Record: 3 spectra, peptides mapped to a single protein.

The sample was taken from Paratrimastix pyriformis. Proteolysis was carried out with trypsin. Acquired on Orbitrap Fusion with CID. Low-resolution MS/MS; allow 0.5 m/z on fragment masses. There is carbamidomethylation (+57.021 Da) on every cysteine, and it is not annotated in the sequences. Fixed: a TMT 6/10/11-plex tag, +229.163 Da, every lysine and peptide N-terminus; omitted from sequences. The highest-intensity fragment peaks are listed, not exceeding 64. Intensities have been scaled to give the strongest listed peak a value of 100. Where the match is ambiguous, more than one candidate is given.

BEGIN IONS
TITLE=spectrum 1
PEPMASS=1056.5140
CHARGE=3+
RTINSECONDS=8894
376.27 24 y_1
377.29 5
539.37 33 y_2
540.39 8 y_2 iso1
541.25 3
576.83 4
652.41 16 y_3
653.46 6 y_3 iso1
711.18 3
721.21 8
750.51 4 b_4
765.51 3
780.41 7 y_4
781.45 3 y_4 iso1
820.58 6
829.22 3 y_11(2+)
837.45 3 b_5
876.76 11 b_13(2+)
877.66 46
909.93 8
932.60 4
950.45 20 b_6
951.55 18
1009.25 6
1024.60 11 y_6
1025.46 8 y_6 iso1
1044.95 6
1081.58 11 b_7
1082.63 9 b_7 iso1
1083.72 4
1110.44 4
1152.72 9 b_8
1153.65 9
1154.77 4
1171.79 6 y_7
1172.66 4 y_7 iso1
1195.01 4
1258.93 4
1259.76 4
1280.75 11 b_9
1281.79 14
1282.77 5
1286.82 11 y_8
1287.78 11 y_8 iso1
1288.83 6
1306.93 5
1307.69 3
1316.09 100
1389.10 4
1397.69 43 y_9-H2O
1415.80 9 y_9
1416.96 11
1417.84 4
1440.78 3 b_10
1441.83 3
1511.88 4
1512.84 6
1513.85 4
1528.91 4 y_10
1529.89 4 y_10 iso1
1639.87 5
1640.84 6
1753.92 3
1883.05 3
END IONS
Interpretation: FMNQSIMAQCAQLEDFDEQLYK (prob. 99%)

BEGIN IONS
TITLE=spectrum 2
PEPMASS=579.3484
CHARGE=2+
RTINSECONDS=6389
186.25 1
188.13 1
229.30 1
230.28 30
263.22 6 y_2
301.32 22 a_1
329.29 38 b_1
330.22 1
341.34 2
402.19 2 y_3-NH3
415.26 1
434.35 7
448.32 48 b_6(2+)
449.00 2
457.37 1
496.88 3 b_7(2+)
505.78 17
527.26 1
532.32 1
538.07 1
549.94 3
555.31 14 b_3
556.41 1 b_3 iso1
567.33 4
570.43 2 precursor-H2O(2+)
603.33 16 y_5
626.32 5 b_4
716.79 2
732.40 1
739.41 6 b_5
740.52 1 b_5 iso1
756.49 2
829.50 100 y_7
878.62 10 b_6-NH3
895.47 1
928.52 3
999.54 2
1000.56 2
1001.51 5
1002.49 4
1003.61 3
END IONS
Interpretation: VPEALRPF (prob. 99%)

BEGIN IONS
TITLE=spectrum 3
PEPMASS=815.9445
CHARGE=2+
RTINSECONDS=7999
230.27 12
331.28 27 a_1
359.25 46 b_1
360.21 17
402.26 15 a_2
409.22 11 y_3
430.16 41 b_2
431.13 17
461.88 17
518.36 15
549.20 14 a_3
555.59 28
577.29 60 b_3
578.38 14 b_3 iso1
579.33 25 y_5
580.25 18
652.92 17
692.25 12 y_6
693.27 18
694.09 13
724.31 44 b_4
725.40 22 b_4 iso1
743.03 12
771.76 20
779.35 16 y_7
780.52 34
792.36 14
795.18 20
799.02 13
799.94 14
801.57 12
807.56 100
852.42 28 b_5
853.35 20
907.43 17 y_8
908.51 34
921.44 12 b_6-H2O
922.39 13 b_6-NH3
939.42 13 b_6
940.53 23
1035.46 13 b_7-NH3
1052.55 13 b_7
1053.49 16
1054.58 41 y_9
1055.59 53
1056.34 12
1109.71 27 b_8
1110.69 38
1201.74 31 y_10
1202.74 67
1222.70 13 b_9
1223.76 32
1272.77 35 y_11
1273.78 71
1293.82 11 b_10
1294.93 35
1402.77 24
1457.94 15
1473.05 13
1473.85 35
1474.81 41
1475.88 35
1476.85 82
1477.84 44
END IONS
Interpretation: EAFFQSLGLAYR (prob. 99%)

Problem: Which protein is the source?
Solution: serine--tRNA ligase (PAPYR_8621, A0ABQ8UAB9).

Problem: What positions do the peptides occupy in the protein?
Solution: FMNQSIMAQCAQLEDFDEQLYK (229-250), EAFFQSLGLAYR (339-350), VPEALRPF (443-450).

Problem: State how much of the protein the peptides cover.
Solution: Sequence coverage: 42/519 residues, 8%.